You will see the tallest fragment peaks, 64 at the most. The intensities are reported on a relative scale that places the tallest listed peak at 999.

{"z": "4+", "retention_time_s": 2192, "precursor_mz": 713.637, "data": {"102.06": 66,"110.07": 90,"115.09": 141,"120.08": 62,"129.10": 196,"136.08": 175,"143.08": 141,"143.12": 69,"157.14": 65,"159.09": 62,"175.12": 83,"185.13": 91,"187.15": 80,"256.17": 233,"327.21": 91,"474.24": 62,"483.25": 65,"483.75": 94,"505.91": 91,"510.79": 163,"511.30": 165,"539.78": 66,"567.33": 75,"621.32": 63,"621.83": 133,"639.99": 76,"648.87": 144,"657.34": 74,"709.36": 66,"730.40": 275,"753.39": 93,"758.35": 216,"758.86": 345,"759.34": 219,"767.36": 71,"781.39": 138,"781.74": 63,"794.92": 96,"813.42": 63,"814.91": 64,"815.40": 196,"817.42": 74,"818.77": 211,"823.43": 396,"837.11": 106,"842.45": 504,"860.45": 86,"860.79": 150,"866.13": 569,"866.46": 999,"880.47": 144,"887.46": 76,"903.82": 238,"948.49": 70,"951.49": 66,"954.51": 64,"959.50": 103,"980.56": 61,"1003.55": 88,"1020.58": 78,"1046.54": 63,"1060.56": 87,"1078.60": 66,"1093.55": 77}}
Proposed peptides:
1. AALAALRPENAQGEYYLPGVFAAFRR 90%
Mods: none | Share of listed intensity explained: 58% | Organism: Acididesulfobacillus acetoxydans | Residues whose order the peaks leave open: L6-A11, P18-R25
Peak labels: E immonium at 102.06, a2 at 115.09, F immonium at 120.08, Y immonium at 136.08, b2 at 143.08, internal AL-28 at 157.14, y1 at 175.12, internal AL at 185.13, b3 at 256.17, b4 at 327.21, y9^2+ at 510.79, y9^2+ iso1 at 511.30, y10^2+ at 567.33, y11^2+ at 648.87, y12^2+ at 730.40, y13^2+ at 794.92, y14-17^2+ at 814.91, y21^3+ at 818.77, y14^2+ at 823.43, y22^3+ at 842.45, y23^3+ at 866.13, y23^3+ iso1 at 866.46, y15^2+ at 887.46, y24^3+ at 903.82, y9-17 at 1003.55, y9 at 1020.58, b11 at 1078.60

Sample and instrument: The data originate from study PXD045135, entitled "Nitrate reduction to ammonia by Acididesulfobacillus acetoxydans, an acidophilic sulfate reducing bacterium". Taxonomy: Acididesulfobacillus acetoxydans. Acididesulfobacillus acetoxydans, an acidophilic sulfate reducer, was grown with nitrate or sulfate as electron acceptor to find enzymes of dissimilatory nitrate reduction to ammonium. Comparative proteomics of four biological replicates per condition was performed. Sample conditions: strain: DSM 29876; material: cells; medium: anoxic basal medium with glycerol and yeast extract; time: mid-exponential phase; treatment: nitrate as electron acceptor (20 mM nitrate). Protease used: trypsin. Acquired on Orbitrap Exploris 480 with HCD.